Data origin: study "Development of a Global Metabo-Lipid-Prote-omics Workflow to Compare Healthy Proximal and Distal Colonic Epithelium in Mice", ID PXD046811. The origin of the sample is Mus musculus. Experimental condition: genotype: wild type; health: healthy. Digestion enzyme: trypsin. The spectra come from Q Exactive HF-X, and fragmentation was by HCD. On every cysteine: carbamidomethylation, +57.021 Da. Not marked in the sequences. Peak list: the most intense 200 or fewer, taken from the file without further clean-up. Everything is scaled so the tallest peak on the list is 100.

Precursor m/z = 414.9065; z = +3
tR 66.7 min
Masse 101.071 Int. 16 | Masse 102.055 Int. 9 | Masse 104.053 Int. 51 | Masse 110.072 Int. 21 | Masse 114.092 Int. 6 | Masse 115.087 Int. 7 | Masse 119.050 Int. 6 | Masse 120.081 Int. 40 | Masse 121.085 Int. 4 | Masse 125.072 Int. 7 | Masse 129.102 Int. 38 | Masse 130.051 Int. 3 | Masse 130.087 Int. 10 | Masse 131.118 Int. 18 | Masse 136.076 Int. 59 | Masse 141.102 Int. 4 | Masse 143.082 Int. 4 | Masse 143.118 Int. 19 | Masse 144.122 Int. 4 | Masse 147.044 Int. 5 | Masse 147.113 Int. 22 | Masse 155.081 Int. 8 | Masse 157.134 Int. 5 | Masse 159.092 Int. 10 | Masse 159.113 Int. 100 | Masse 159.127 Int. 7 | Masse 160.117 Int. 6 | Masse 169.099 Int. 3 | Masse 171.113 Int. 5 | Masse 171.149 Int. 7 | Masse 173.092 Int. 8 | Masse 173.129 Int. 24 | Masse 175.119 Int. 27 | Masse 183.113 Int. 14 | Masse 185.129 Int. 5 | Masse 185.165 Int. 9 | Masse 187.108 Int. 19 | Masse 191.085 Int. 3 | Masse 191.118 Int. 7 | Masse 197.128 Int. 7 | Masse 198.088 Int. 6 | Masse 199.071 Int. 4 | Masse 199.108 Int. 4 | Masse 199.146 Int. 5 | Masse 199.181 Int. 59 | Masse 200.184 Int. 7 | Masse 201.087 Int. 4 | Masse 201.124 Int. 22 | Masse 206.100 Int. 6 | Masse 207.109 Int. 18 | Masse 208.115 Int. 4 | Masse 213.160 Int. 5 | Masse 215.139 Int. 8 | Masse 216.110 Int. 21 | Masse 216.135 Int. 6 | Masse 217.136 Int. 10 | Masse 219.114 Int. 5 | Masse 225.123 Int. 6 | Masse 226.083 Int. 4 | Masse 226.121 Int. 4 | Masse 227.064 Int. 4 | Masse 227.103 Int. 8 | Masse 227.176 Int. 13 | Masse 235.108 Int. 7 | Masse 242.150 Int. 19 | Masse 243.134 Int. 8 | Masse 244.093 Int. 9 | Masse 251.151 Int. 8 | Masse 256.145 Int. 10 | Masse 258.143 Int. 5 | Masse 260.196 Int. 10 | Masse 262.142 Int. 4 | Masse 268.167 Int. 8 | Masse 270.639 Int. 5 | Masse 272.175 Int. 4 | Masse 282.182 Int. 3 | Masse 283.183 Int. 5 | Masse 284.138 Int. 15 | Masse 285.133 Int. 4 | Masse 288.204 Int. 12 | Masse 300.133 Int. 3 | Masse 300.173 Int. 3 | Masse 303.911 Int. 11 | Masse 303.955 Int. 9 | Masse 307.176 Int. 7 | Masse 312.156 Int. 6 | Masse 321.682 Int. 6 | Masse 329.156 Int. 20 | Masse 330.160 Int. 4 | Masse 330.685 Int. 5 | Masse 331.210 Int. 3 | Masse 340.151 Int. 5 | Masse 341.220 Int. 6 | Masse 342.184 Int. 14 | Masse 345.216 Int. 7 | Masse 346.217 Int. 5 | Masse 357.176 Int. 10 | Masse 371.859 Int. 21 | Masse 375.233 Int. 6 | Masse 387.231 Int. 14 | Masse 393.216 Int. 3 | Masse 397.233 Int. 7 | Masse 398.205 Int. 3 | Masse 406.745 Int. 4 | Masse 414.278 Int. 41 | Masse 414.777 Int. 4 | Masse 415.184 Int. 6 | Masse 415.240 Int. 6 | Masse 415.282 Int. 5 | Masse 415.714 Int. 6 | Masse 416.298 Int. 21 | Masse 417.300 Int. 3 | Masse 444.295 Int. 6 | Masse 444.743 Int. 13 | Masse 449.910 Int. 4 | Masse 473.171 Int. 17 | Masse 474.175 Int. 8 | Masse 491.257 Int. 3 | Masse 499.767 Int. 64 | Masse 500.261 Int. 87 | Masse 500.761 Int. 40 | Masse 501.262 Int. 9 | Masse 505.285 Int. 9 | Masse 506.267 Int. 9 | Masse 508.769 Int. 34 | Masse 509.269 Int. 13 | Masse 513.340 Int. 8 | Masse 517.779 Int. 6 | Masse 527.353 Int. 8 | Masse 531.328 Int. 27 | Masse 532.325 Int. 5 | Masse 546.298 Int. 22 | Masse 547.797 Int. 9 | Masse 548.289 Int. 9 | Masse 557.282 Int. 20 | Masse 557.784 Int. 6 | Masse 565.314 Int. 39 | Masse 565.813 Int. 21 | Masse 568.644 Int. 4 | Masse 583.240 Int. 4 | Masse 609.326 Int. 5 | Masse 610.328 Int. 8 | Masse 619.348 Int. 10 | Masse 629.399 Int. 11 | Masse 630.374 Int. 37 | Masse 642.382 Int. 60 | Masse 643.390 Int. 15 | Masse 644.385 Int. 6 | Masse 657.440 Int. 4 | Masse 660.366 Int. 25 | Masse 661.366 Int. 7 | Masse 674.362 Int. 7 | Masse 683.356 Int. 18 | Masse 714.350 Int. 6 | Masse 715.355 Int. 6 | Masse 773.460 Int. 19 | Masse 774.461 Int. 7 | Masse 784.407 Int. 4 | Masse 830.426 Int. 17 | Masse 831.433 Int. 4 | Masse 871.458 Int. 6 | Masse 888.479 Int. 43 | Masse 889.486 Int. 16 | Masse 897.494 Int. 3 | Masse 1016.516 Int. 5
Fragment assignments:
mz,ion
101.071,imm(Q)
102.055,imm(E)
175.119,y1
199.181,a2
200.184,a2 13C
227.176,b2
288.204,y2
321.682,y5-18(2+)
330.685,y5(2+)
357.176,internal-LQD
387.231,y6(2+)
444.743,y7(2+)
499.767,y8-18(2+)
500.261,y8-17(2+)
500.761,y8-17(2+) 13C
501.262,y8-17(2+) 13C2
508.769,y8(2+)
509.269,y8(2+) 13C
531.328,y4
565.314,y9(2+)
565.813,y9(2+) 13C
660.366,y5
661.366,y5 13C
773.460,y6
774.461,y6 13C
871.458,y7-17
888.479,y7
889.486,y7 13C
Peptide call: ILQDLEDKIR
P(correct): 0.99
Elemental formula: C54H95N15O18 | Calculated monoisotopic mass: 1241.6980 Da | Error: -0.2 ppm | Matched intensity: 30% | Bond coverage: 8 of 9 | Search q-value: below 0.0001 | Source protein: Pleckstrin homology domain-containing family A member 7 (Plekha7, Q3UIL6) | Species: Mus musculus
Apparently also in the isolation window: MPWFHGNISR/3 at m/z 415.54, with y3 375.233, b3 415.184, y5 546.298, y6 683.356, y7 830.426